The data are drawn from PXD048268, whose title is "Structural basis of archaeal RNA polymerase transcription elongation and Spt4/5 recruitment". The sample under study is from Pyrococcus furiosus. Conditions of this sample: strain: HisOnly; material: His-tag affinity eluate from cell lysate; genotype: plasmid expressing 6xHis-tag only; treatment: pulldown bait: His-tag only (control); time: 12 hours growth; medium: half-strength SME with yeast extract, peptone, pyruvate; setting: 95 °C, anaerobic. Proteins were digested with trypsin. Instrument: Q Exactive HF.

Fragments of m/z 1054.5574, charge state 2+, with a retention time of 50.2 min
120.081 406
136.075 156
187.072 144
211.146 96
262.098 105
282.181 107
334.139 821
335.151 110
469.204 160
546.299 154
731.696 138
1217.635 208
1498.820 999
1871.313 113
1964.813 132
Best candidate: GEFYIPLATTEGALVASVNR, 90%
From protein: 3-hydroxy-3-methylglutaryl coenzyme A reductase (PF1848, Q8TZX7) | Residues: 91-110 | Protein's organism: Pyrococcus furiosus | Precursor neutral mass: 2107.100 Da | Residues whose order the peaks leave open: G1-E2, Y4-I5, P6-V15, A16-R20
Annotation: 120.081 (imm. F); 136.075 (imm. Y); 187.072 (b2); 211.146 (int. IP); 282.181 (int. PLA); 334.139 (b3); 546.299 (y5); 1498.820 (y15)